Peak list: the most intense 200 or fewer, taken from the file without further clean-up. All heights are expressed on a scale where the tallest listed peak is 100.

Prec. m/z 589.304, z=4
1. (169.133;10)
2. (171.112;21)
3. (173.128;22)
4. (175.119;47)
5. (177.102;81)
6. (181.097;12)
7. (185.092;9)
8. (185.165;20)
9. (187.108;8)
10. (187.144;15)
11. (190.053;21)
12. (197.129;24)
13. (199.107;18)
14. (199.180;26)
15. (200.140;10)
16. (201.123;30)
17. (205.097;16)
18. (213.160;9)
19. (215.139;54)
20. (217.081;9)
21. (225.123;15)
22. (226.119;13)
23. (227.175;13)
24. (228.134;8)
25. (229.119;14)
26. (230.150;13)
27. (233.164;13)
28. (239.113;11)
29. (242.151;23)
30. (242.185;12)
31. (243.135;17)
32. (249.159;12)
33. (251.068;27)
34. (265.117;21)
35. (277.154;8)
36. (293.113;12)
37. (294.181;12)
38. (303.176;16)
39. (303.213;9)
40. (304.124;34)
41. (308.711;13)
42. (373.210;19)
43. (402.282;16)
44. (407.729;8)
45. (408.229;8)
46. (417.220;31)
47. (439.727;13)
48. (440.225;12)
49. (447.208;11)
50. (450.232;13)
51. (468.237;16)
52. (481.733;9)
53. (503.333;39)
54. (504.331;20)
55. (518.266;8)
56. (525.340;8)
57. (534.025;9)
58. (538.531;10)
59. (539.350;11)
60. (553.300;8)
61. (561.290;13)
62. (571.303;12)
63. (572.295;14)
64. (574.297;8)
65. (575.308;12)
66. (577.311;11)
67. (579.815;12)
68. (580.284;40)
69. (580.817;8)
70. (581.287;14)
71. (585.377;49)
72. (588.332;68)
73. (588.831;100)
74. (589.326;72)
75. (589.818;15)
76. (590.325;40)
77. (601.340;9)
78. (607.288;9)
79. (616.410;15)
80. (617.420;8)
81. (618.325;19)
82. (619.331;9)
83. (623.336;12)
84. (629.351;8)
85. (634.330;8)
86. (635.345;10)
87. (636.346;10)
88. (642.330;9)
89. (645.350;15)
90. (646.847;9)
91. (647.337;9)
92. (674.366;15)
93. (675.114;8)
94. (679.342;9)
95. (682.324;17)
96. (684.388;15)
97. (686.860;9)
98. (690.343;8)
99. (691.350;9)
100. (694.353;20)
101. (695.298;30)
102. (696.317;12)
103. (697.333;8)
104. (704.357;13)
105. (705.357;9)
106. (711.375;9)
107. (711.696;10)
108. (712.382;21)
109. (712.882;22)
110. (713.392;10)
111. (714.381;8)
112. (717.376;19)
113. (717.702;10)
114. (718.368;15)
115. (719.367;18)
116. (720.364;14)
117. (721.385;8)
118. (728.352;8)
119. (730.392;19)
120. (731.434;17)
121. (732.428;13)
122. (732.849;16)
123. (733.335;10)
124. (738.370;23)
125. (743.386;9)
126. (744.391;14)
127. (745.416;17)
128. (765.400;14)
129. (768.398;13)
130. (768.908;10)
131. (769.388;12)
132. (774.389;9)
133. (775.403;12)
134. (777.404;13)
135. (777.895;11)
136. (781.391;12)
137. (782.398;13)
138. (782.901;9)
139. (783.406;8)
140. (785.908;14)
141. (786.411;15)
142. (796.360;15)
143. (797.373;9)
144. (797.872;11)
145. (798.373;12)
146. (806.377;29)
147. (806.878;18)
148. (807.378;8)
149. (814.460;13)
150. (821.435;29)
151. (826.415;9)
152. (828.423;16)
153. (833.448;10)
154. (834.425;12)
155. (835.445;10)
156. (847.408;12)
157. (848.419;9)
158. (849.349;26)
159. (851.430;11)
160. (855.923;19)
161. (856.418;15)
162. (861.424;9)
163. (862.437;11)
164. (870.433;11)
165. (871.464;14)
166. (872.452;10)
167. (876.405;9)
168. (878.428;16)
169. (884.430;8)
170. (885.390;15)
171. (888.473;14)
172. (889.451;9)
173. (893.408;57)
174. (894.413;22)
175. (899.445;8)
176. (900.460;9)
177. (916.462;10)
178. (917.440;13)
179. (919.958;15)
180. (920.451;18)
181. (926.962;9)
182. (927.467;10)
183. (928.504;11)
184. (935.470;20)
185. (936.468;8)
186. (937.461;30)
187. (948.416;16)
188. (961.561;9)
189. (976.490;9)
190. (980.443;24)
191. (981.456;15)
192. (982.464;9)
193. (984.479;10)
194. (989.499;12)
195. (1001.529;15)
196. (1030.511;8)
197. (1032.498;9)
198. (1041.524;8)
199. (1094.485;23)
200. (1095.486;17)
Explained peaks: 175.119 is y1 | 177.102 is a2 | 205.097 is b2 | 303.176 is y3 | 417.220 is y4 | 447.208 is y8^2 | 580.284 is y5 | 581.287 is y5 M+1 | 717.376 is y20^3 | 732.849 is y14^2 | 796.360 is y7 | 797.373 is y15-18^2 | 797.872 is y15-17^2 | 798.373 is y15-17^2 M+1 | 806.377 is y15^2 | 806.878 is y15^2 M+1 | 807.378 is y15^2 M+2 | 821.435 is b16-18^2 | 847.408 is y16-17^2 | 855.923 is y16^2 | 856.418 is y16^2 M+1 | 893.408 is y8 | 894.413 is y8 M+1 | 919.958 is y17^2 | 976.490 is y18^2 | 980.443 is y9 | 1001.529 is b10-17 | 1094.485 is y10 | 1095.486 is y10 M+1
Possible sequences:
- GFPTIKVFGANKNSPTDYNGAR - 0.99
Mods: none
Formula: C105H160N30O32
Calculated monoisotopic mass: 2353.1815 Da
Explained intensity: 20%
Cleavages seen: 14 of 21
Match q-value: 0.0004
Measured neutral mass: 2353.187 Da

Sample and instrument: Taxonomy: Pocillopora acuta. The sample: material: whole larvae (pool of 10); time: planula larva. Peptides were generated by digestion with trypsin. The fragmentation method was HCD, and the measurements were made on Q Exactive HF.